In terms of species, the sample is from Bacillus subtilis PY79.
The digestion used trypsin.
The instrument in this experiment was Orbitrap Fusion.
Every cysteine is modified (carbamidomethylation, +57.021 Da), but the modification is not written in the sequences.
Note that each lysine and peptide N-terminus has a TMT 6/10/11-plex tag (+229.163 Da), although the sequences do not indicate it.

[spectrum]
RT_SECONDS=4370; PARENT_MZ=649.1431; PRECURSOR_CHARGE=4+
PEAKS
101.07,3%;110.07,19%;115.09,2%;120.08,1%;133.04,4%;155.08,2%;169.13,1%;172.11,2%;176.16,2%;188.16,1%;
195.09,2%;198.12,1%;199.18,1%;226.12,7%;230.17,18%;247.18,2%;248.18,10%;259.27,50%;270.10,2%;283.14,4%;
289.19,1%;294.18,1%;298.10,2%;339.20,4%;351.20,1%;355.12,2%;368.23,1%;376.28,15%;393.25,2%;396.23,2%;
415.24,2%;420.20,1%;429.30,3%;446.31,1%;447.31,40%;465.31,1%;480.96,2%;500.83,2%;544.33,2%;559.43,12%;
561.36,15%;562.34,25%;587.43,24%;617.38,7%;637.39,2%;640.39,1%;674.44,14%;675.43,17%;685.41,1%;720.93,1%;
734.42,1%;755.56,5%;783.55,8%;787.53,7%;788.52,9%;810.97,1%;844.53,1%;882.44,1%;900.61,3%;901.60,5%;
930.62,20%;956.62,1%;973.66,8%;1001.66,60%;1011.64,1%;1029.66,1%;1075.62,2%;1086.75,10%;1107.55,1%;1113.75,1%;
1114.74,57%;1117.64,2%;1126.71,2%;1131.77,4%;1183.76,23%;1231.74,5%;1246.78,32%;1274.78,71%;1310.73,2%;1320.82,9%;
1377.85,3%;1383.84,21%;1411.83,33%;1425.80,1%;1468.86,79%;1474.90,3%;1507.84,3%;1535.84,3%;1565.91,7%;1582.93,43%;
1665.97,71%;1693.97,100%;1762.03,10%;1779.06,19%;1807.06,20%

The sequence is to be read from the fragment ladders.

The 4+ precursor at m/z 649.1431 corresponds to a neutral mass of 2592.543 Da.

Series: y; read from: C-terminus; start: water plus a proton (19.018):
y1 376.28: +357.26 = K(+229.16)
y2 447.31: +71.03 = A
y3 561.36: +114.05 = N
y4 674.44: +113.08 = L/I
y5 787.53: +113.09 = L/I
y6 900.61: +113.08 = L/I
What remains between the final y ion and the whole peptide (MH+)? 1692.94 = a stretch of undetermined residues

b series from the N-terminal end, starting value H+ (1.007):
b1 587.43: +586.42 = K(+229.16) with the terminal +229.16
b3 783.55: +196.12 = a gap that fits P + V (order open)
b4 930.62: +147.07 = F
b5 1001.66: +71.04 = A
b6 1114.74: +113.08 = L/I
b7 1274.78: +160.04 = C(+57.02)
b8 1411.83: +137.05 = H
b9 1468.86: +57.03 = G
b10 1565.91: +97.05 = P
b11 1693.97: +128.06 = Q
b12 1807.06: +113.09 = L/I

What the steps support is K[196.12]FALCHGPQLLLNAK; they leave the rest open. Mass does not tell L from I, so L stands for either.

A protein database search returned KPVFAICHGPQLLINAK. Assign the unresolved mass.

Gap 196.12 -> PV (196.121)
The whole peptide comes to 2592.555 Da, against 2592.543 measured.

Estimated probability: 99%
Peaks accounted for: [(101.07, "imm Q"), (110.07, "imm H"), (120.08, "imm F"), (133.04, "imm C(cam)"), (155.08, "int(GP)"), (195.09, "int(HG)"), (198.12, "int(PQ-CO)"), (226.12, "int(PQ)"), (230.17, "tag ion"), (270.10, "int(CH-CO)"), (283.14, "int(GPQ)"), (298.10, "int(CH)"), (339.20, "int(PQL)"), (355.12, "int(CHG)"), (376.28, "y1"), (396.23, "int(GPQL)"), (415.24, "int(PVFA)"), (420.20, "int(HGPQ)"), (429.30, "y2-H2O"), (447.31, "y2"), (544.33, "y3-NH3"), (559.43, "a1"), (561.36, "y3"), (587.43, "b1"), (674.44, "y4"), (755.56, "a3"), (783.55, "b3"), (787.53, "y5"), (900.61, "y6"), (930.62, "b4"), (973.66, "a5"), (1001.66, "b5"), (1011.64, "y7-NH3"), (1086.75, "a6"), (1114.74, "b6"), (1246.78, "a7"), (1274.78, "b7"), (1383.84, "a8"), (1411.83, "b8"), (1468.86, "b9"), (1565.91, "b10"), (1665.97, "a11"), (1693.97, "b11"), (1779.06, "a12"), (1807.06, "b12")]